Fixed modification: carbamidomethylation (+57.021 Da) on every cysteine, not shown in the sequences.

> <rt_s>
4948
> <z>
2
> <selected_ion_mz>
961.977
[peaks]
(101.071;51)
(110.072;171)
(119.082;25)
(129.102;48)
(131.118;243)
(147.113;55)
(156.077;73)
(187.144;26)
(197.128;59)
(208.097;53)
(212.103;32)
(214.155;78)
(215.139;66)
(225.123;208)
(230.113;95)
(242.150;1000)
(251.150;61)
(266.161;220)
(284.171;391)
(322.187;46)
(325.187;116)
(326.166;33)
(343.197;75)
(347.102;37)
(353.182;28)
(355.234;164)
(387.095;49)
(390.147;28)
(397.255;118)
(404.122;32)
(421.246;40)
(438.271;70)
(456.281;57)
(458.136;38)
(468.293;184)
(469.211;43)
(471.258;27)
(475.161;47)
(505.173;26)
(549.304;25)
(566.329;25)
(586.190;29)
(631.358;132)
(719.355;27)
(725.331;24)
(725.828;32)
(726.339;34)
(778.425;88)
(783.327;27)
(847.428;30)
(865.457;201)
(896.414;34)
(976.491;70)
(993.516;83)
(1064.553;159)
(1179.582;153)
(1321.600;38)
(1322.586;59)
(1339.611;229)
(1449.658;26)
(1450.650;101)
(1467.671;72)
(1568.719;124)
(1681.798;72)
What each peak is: 242.150 is b2; 284.171 is y2; 1339.611 is y11; 266.161 is y2-H2O; 225.123 is b2-NH3; 865.457 is y7; 468.293 is y4; 110.072 is H immonium; 355.234 is b3; 1064.553 is y9; 1179.582 is y10; 631.358 is y5; 1568.719 is y13; 397.255 is y3; 325.187 is internal QLT-H2O; 1450.650 is y12-NH3; 230.113 is internal TQ; 778.425 is y6; 993.516 is y8; 214.155 is a2; 343.197 is internal QLT; 1467.671 is y12; 1681.798 is y14; 976.491 is y8-NH3; 438.271 is b4-H2O; 215.139 is internal LT; 251.150 is internal IH; 197.128 is internal LT-H2O; 1322.586 is y11-NH3; 456.281 is b4; 147.113 is y1; 101.071 is Q immonium; 129.102 is y1-H2O; 475.161 is internal QCDA; 322.187 is internal AIH; 469.211 is internal SFYA; 1321.600 is y11-H2O; 347.102 is internal CDA; 725.828 is y12-NH3²⁺; 404.122 is internal QCD; 212.103 is internal TQ-H2O; 390.147 is internal TQC; 471.258 is internal QLTQ; 187.144 is internal LT-CO; 505.173 is internal TQCD; 1449.658 is y12-H2O; 566.329 is b5-H2O; 725.331 is y12-H2O²⁺
Suggested sequence: LQLTQCDAQSFYAIHK
Chance of being right: 99%
Modifications: only the fixed ones | Monoisotopic mass: 1921.9356 Da | Share of listed intensity explained: 87% | Backbone bonds with an ion: 14 of 15 | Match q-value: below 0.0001 | From protein: Nucleoside diphosphate kinase (ndk, A0AAI8MPC8) | Residues: 38-53 | Neutral mass: 1921.939 Da | Stretches of unproven order: L1-Q2

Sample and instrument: Organism: Helicobacter cinaedi CCUG 18818 = ATCC BAA-847. Sample details: strain: ATCC BAA-847. Protease for the digest: trypsin. Instrument: Q Exactive HF.